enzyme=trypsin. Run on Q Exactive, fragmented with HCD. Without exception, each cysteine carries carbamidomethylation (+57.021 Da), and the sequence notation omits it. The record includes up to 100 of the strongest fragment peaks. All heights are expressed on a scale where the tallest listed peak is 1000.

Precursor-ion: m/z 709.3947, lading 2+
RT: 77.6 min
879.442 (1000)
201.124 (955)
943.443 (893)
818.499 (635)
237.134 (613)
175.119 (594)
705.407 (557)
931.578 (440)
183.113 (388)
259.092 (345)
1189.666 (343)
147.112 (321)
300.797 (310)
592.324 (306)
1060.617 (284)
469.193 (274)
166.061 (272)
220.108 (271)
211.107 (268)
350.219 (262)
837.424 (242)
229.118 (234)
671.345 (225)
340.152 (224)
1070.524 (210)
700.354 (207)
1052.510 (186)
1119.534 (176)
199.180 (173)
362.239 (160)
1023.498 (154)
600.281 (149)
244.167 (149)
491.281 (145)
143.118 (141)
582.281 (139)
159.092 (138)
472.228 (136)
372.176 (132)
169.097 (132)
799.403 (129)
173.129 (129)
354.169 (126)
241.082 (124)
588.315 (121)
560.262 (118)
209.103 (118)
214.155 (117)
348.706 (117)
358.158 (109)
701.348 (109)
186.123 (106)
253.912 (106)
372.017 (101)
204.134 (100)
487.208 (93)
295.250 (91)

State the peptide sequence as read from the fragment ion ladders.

Precursor: m/z 709.3947; charge: 2+; neutral mass: 1416.775 Da.

y series | from C-terminus | start H2O + H+ (19.018):
y1 147.112: +128.094 = K
y3 362.239: +215.127 = a gap that fits K + S (order open)
y4 491.281: +129.042 = E
y5 592.324: +101.043 = T
y6 705.407: +113.083 = L/I
y7 818.499: +113.092 = L/I
y8 931.578: +113.079 = L/I
y9 1060.617: +129.039 = E
y10 1189.666: +129.049 = E
Whole peptide (MH+) minus the last y ion: 228.12 = a gap that fits D + L/I, or E + V (order open)

b series from the N-terminal end, starting value H+ (1.007):
b2 229.118: +228.111 = a gap that fits D + L/I, or E + V, or M + P (order open)
b3 358.158: +129.040 = E
b4 487.208: +129.050 = E
b5 600.281: +113.073 = L/I

From these steps alone: [gap 228.111]EELLLTE[gap 215.127]K. L is written for L/I.

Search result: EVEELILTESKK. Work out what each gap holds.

228.111: EV, 228.111 by calculation
215.127: SK, 215.127 by calculation
Its calculated mass is 1416.771 Da, and the precursor gives 1416.775.

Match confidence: near certain, 99%
Fragment matches: 147.112 y1 | 362.239 y3 | 491.281 y4 | 592.324 y5 | 705.407 y6 | 818.499 y7 | 931.578 y8 | 1060.617 y9 | 1189.666 y10 | 229.118 b2 | 358.158 b3 | 487.208 b4 | 600.281 b5 | 211.107 b2-H2O | 340.152 b3-H2O | 469.193 b4-H2O | 582.281 b5-H2O | 201.124 a2 | 372.176 int EEL